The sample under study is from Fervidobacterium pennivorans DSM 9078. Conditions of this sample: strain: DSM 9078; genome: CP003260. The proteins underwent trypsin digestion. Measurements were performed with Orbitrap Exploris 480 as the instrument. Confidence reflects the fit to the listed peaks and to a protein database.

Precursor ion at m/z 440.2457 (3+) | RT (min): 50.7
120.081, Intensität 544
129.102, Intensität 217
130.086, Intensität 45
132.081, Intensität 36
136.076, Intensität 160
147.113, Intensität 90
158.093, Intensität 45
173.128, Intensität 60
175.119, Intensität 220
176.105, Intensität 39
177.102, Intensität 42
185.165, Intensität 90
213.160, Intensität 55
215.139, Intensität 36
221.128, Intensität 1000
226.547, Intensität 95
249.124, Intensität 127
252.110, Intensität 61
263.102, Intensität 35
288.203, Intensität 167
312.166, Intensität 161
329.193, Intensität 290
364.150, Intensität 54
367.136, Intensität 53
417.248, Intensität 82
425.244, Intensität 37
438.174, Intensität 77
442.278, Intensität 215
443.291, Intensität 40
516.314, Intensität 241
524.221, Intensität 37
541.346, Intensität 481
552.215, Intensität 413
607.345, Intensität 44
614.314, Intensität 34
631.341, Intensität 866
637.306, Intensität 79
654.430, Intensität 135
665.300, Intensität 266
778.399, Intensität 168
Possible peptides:
- HNDANILVLPGR (almost certain)
Mods: none; Precursor mass error: -0.0 ppm; Matched intensity: 37%; Cleavages seen: 9 of 11; Measured neutral mass: 1317.715 Da; Order not fixed by the main ion series: H1-N2, P10-G11
Fragment assignments: y1-NH3+ at 158.093 | y1+ at 175.119 | b2+ at 252.110 | y3-NH3+ at 312.166 | y3+ at 329.193 | b3+ at 367.136 | b4+ at 438.174 | y4+ at 442.278 | a5+ at 524.221 | y5+ at 541.346 | b5+ at 552.215 | a6+ at 637.306 | y6+ at 654.430 | b6+ at 665.300